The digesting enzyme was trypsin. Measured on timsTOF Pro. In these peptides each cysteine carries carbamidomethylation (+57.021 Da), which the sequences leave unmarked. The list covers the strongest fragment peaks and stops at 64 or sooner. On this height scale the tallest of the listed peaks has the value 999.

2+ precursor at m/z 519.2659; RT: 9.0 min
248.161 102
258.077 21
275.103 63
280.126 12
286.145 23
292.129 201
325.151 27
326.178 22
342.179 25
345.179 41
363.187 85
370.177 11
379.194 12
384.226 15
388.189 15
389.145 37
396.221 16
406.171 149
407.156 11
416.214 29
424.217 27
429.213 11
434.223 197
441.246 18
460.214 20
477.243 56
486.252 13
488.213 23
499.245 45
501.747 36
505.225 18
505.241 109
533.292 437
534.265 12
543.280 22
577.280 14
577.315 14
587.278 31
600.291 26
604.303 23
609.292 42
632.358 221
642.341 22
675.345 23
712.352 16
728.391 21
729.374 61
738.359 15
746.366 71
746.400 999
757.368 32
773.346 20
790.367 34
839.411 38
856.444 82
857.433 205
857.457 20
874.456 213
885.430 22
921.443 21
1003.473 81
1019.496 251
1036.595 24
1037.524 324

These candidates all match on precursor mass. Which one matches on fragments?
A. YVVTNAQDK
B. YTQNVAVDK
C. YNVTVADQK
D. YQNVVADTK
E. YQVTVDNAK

D

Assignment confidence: 0.99
Fragment assignments:
746.40	y7
533.29	y5
1037.52	parent
632.36	y6
874.46	y8
857.43	y8-NH3
292.13	b2
434.22	y4
406.17	b3
505.24	b4
248.16	y2
363.19	y3
856.44	y8-H2O
275.10	b2-NH3
729.37	y7-NH3
477.24	a4
345.18	y3-H2O
389.15	b3-NH3
790.37	b7
587.28	b5-NH3
416.21	y4-H2O
342.18	internal QNV
604.30	b5
675.35	b6
488.21	b4-NH3
728.39	y7-H2O
773.35	b7-NH3
441.25	internal QNVV
384.23	internal NVVA